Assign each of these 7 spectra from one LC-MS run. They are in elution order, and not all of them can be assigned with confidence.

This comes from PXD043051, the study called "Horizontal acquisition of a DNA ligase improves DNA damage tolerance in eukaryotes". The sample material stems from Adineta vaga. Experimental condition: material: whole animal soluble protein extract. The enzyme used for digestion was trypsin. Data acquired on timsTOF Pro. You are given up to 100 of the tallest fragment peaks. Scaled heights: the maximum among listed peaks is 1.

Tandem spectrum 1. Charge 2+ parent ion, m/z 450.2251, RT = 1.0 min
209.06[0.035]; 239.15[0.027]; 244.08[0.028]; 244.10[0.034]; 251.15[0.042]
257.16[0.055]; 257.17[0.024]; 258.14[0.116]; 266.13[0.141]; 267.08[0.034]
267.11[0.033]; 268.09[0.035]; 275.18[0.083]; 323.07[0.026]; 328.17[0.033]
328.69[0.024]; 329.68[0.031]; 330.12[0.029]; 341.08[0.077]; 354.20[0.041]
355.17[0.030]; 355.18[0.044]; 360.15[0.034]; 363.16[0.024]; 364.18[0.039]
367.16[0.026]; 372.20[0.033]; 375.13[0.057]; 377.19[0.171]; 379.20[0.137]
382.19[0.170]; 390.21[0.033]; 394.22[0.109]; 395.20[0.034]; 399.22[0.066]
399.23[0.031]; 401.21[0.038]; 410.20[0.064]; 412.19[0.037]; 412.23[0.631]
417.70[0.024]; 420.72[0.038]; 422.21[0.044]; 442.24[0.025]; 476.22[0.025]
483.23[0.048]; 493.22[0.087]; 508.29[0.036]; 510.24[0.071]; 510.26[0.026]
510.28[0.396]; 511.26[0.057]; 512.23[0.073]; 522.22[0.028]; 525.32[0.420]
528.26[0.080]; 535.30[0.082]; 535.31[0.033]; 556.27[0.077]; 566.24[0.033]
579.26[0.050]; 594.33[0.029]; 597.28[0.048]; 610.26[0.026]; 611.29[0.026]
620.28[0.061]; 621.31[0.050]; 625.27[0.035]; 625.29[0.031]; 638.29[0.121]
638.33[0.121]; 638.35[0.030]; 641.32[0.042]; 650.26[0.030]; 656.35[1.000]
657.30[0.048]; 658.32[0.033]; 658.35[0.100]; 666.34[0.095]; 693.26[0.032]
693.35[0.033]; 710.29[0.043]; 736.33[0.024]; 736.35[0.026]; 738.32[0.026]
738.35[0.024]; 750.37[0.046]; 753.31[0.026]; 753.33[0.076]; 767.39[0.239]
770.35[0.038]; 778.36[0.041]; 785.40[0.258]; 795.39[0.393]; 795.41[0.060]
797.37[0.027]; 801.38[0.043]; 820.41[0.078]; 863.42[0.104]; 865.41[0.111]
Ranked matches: {"NEMIHQK": "near certain"}
Calculated mass: 898.4331 Da
Matched intensity: 40%
Cleavages seen: 6 of 6
Interpreted peaks:
244.10  b2+
258.14  y2-NH3+
275.18  y2+
375.13  b3+
382.19  internal MIH
395.20  y3-NH3+
412.23  y3+
508.29  y4-NH3+
525.32  y4+
597.28  a5+
625.27  b5+
656.35  y5+
753.33  b6+
767.39  y6-H2O+
785.40  y6+

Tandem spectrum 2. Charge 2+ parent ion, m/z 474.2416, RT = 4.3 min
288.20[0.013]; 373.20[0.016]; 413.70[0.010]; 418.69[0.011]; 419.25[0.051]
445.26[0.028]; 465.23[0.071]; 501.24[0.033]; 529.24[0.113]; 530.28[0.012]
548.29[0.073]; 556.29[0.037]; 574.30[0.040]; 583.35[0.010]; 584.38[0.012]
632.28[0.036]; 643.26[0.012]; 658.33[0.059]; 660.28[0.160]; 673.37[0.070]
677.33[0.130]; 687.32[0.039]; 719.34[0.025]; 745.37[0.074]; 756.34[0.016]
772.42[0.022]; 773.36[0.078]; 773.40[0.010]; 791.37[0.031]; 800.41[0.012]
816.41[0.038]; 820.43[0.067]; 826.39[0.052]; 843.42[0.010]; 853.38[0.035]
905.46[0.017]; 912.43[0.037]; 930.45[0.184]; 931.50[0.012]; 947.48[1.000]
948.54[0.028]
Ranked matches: {"NREEMLR": "near certain"}
Calculated mass: 946.4654 Da
Matched intensity: 66%
Cleavages seen: 5 of 6
Interpreted peaks:
288.20  y2+
419.25  y3+
501.24  a4+
529.24  b4+
530.28  y4-H2O+
548.29  y4+
632.28  a5+
643.26  b5-NH3+
660.28  b5+
677.33  y5+
745.37  a6+
756.34  b6-NH3+
773.36  b6+
816.41  y6-NH3+
947.48  parent+

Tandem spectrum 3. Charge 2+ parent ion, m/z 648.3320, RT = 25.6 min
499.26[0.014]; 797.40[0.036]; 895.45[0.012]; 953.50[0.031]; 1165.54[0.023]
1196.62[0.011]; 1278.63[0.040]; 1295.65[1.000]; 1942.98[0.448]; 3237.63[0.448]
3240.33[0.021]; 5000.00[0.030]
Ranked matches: {"IGGDRPQFSYR": "toss-up"}
Interpreted peaks:
499.26  b5+
797.40  y6+
953.50  y7+
1165.54  y10-NH3+
1295.65  parent+

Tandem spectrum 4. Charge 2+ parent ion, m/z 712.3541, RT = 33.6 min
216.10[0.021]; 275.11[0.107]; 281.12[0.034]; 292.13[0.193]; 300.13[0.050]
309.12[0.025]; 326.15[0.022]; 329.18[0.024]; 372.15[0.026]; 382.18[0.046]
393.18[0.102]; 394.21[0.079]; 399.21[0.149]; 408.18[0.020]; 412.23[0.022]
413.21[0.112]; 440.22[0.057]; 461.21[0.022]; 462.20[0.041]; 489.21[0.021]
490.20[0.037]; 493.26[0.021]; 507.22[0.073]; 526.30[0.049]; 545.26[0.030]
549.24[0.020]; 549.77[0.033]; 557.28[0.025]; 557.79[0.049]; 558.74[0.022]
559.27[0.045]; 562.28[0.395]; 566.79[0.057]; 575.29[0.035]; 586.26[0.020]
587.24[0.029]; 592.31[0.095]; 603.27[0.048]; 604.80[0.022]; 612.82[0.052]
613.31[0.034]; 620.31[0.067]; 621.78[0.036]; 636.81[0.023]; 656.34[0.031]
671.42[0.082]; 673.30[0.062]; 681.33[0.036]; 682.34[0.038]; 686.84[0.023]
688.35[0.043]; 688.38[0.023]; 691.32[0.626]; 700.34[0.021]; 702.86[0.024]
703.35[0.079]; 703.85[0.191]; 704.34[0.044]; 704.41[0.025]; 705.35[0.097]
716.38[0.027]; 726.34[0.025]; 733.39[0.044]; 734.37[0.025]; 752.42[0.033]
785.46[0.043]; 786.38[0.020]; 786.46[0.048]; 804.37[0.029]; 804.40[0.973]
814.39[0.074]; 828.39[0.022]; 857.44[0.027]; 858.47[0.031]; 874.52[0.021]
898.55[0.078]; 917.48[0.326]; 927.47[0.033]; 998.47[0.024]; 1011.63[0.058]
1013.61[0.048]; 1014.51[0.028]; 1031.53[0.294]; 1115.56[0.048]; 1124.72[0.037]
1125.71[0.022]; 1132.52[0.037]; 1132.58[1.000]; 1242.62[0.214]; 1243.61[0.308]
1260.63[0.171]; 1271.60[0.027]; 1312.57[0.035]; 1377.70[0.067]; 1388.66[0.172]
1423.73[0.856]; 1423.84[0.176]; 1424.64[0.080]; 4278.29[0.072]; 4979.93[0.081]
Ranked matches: {"YQTNLLEYSHR": "near certain"}
Calculated mass: 1422.6892 Da
Matched intensity: 58%
Cleavages seen: 8 of 10
Interpreted peaks:
216.10  internal TN
275.11  b2-NH3+
292.13  b2+
329.18  internal TNL
382.18  y3-NH3+
393.18  b3+
399.21  y3+
489.21  b4-H2O+
490.20  b4-NH3+
507.22  b4+
557.79  y9-H2O++
562.28  y4+
566.79  y9++
592.31  a5+
603.27  b5-NH3+
620.31  b5+
673.30  y5-H2O+
691.32  y5+
703.35  parent-H2O++
733.39  b6+
804.40  y6+
917.48  y7+
1014.51  y8-NH3+
1031.53  y8+
1115.56  y9-NH3+
1132.58  y9+
1242.62  y10-H2O+
1243.61  y10-NH3+
1260.63  y10+

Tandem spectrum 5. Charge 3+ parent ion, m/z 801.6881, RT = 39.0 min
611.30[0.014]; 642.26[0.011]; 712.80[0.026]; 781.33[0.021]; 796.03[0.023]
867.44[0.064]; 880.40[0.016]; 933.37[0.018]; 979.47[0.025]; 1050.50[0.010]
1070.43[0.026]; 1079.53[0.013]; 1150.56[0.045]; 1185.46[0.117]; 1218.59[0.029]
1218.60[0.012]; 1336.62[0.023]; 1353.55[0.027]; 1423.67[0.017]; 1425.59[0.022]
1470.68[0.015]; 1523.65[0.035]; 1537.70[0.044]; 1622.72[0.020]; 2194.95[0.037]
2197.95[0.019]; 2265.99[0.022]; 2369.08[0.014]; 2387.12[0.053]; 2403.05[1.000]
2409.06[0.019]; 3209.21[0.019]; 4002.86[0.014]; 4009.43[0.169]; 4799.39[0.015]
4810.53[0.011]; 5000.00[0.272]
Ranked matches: {"HAC(cam)AYC(cam)GIHDPAAVVMC(cam)NQTK": "very likely"}
Calculated mass: 2402.0388 Da
Matched intensity: 61%
Cleavages seen: 9 of 20
Interpreted peaks:
712.80  b13++
781.33  y6+
880.40  y7+
933.37  b8+
979.47  y8+
1050.50  y9+
1070.43  b9+
1185.46  b10+
1218.60  y11+
1353.55  b12+
1470.68  y13+
1523.65  b14+
1622.72  b15+
2194.95  y19+
2265.99  y20+
2403.05  parent+

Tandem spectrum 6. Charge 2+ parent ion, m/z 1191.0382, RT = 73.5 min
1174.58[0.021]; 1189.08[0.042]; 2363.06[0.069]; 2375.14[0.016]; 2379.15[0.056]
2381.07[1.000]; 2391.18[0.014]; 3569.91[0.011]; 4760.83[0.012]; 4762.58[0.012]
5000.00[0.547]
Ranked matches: {"EQVDTYEGIYDEVSKFDDTK": "toss-up"}
Interpreted peaks:
2381.07  parent+

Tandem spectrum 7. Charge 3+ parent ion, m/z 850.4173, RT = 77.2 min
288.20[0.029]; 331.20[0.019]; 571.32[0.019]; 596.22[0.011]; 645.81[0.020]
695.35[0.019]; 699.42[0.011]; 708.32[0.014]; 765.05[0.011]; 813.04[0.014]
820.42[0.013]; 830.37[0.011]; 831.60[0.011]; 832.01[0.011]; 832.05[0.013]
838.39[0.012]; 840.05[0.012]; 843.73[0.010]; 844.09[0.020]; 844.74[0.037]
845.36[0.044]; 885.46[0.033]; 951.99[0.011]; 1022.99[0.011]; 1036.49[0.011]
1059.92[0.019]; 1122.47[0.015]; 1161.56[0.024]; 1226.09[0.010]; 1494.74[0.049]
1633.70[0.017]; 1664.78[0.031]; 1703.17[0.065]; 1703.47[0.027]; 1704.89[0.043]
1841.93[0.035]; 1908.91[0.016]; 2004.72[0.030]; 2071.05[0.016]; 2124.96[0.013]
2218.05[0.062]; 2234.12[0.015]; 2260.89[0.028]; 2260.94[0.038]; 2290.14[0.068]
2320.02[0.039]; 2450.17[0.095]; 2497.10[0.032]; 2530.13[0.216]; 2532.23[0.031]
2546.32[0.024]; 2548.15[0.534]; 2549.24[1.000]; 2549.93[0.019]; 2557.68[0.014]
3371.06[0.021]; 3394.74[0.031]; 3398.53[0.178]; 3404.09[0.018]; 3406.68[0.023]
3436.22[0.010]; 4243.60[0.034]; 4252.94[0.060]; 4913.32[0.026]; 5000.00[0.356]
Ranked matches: {"VC(cam)GYDIHPIPHVFEPFYFPSK": "very likely"}
Calculated mass: 2548.2249 Da
Matched intensity: 40%
Cleavages seen: 10 of 20
Interpreted peaks:
331.20  y3+
844.74  parent-NH3+++
845.36  b7+
885.46  y7+
1036.49  b17++
1161.56  y9+
1494.74  y12+
1664.78  b14+
1704.89  y14+
1841.93  y15+
1908.91  b16+
2290.14  y19+
2450.17  y20+
2549.24  parent+